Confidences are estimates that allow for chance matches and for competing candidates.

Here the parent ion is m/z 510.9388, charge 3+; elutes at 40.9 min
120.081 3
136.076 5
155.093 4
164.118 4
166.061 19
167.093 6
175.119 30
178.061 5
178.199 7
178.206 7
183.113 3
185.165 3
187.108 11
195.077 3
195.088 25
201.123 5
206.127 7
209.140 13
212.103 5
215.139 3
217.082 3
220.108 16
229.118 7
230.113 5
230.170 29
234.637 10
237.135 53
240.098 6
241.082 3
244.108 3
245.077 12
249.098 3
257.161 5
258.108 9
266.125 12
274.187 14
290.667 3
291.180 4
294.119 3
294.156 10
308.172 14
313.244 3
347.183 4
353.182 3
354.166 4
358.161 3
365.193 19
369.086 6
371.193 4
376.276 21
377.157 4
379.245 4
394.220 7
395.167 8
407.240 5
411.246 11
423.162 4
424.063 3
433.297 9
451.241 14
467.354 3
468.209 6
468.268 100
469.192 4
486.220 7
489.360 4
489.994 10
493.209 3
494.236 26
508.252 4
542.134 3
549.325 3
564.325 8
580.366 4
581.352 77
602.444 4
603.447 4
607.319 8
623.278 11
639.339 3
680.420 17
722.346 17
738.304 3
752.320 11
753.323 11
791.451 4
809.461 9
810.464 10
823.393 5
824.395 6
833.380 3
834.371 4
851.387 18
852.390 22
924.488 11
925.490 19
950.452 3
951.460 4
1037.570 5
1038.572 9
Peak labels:
- y1, 175.119
- y2, 274.187
- y3, 411.246
- y3^2, 206.127
- y4, 468.268
- y4^2, 234.637
- y5, 581.352
- y5^2, 291.180
- y6, 680.420
- y7, 809.461
- y8, 924.488
- y9, 1037.570
- b2, 237.135
- b3, 365.193
- b4, 494.236
- b5, 607.319
- b6, 722.346
- b7, 851.387
- b8, 950.452
- y2-NH3, 257.161
- y3-NH3, 394.220
- y4-NH3, 451.241
- y5-NH3, 564.325
- y7-H2O, 791.451
- b3-H2O, 347.183
- b7-H2O, 833.380
- a2, 209.140
- a7, 823.393
- internal GH-CO, 167.093
- internal GH, 195.088
- internal ID-CO, 201.123
- internal DE-CO, 217.082
- internal ID, 229.118
- internal QE-CO, 230.113
- internal QE-H2O, 240.098
- internal DE, 245.077
- internal QE, 258.108
- internal HQ, 266.125
- internal GHV, 294.156
- internal IGH, 308.172
- internal QEI-H2O, 353.182
- internal EID, 358.161
- internal QEI, 371.193
- internal HQE-H2O, 377.157
- internal HQE, 395.167
- internal VIGH, 407.240
- internal QEID, 486.220
- internal HQEI, 508.252
Ranked matches: {"VHQEIDEVIGHVR": "99%"}
Mods: none | Formula: C66H107N21O21 | Share of listed intensity explained: 65% | Bond coverage: 11 of 12 | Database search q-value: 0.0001 | Protein's organism: Mus musculus | Measured neutral mass: 1529.795 Da | Order not fixed by the main ion series: V1-H2

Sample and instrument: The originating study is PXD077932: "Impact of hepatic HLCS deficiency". The sample was sourced from Mus musculus. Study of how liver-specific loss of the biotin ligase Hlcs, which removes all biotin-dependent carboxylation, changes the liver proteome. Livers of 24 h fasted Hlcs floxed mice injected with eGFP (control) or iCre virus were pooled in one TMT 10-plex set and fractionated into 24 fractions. Experimental condition: run type: fraction series; material: liver; genotype: Hlcs floxed; time: 24 h fasted; tmt mix: eGFP-injected control and iCre-injected Hlcs liver knockout; fraction: 10. The digestion used trypsin. Data were collected with HCD fragmentation on Orbitrap Fusion Lumos.